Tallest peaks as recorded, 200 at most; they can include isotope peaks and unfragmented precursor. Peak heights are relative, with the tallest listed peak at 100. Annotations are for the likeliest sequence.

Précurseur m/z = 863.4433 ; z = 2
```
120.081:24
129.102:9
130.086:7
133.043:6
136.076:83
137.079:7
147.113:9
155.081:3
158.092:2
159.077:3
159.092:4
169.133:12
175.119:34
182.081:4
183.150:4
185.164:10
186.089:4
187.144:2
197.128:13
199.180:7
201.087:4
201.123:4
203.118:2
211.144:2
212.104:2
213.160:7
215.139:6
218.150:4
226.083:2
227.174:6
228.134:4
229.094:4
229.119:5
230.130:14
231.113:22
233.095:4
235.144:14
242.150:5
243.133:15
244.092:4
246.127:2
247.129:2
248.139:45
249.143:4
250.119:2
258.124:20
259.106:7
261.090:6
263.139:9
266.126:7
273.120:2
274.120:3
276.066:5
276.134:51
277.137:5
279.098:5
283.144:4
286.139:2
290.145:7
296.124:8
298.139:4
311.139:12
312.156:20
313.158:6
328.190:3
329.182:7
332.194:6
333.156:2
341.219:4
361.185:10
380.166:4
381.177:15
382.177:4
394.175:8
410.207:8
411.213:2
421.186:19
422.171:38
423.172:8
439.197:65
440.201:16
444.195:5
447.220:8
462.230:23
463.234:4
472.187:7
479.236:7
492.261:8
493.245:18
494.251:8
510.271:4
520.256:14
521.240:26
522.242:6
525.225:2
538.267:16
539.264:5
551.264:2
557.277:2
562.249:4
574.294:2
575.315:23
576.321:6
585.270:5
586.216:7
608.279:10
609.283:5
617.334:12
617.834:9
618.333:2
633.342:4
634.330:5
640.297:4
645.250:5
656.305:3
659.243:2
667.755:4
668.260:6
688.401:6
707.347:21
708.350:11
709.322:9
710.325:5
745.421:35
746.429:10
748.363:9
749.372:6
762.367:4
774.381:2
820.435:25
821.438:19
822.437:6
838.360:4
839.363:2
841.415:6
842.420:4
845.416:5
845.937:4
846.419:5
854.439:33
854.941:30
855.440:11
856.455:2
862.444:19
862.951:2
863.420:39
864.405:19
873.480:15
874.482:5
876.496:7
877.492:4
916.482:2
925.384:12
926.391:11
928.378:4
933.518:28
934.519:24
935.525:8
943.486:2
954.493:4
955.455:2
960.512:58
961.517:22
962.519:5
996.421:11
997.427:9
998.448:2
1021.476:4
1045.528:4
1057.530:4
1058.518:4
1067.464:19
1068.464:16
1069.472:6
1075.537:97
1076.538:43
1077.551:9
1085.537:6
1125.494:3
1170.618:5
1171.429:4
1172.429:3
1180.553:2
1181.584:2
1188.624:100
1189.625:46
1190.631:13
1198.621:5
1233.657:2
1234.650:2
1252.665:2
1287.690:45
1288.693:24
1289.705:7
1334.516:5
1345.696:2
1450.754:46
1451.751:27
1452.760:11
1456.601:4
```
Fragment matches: 175.119 = y1, 290.145 = y2, 361.185 = y3, 462.230 = y4, 575.315 = y5, 688.401 = y6, 745.421 = y7, 873.480 = y8, 960.512 = y9, 1075.537 = y10, 1188.624 = y11, 1287.690 = y12, 1450.754 = y13, 276.134 = b2, 439.197 = b3, 538.267 = b4, 158.092 = y1-NH3, 273.120 = y2-NH3, 856.455 = y8-NH3, 943.486 = y9-NH3, 1057.530 = y10-H2O, 1058.518 = y10-NH3, 1170.618 = y11-H2O, 258.124 = b2-H2O, 259.106 = b2-NH3, 421.186 = b3-H2O, 422.171 = b3-NH3, 520.256 = b4-H2O, 521.240 = b4-NH3, 633.342 = b5-H2O, 634.330 = b5-NH3, 748.363 = b6-H2O, 248.139 = a2, 510.271 = a4, 854.439 = precursor-H2O++, 185.164 = internal-VI-CO, 187.144 = internal-LT-CO, 197.128 = internal-LT-H2O, 199.180 = internal-LL-CO, 201.123 = internal-ID-CO, 213.160 = internal-VI, 215.139 = internal-LT, 227.174 = internal-LL, 229.119 = internal-ID, 235.144 = internal-YV-CO, 263.139 = internal-YV, 283.144 = internal-FY-CO, 311.139 = internal-FY, 410.207 = internal-FYV, 120.081 = imm F, 136.076 = imm Y, 137.079 = imm Y M+1, 249.143 = a2 M+1, 277.137 = b2 M+1, 411.213 = internal-FYV M+1, 423.172 = b3-NH3 M+1, 440.201 = b3 M+1, 463.234 = y4 M+1, 522.242 = b4-NH3 M+1, 576.321 = y5 M+1, 746.429 = y7 M+1, 749.372 = b6-H2O M+1, 854.941 = precursor-H2O++ M+1, 855.440 = precursor-H2O++ M+2, 874.482 = y8 M+1, 961.517 = y9 M+1, 962.519 = y9 M+2, 1076.538 = y10 M+1, 1189.625 = y11 M+1, 1190.631 = y11 M+2, 1288.693 = y12 M+1, 1289.705 = y12 M+2, 1451.751 = y13 M+1, 1452.760 = y13 M+2
Top candidate: QFYVIDSQGLLTADR
Estimated probability: 99%
Modifications: none; Precursor mass error: -0.8 ppm; Explained intensity: 62%; Bonds covered: 13 of 14; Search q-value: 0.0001; Protein match: Malate dehydrogenase (GL50803_0014285, A8BE38); Organism: Giardia intestinalis
Likely interfering peptide: AGGPVFLMIGGEGPATPR (2+), giving 186.089 = b3, 841.415 = y9, 1085.537 = y11, 1198.621 = y12, 1345.696 = y13

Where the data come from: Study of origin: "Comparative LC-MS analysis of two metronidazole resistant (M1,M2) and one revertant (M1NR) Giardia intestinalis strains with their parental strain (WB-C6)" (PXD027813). The sample derives from Giardia lamblia ATCC 50803. The sample: material: trophozoite cells; medium: TYI-S-33; strain: WB-C6; genotype: parental, metronidazole sensitive. Enzymatic digestion was performed using trypsin. MS/MS on Q Exactive Plus, fragmentation by HCD.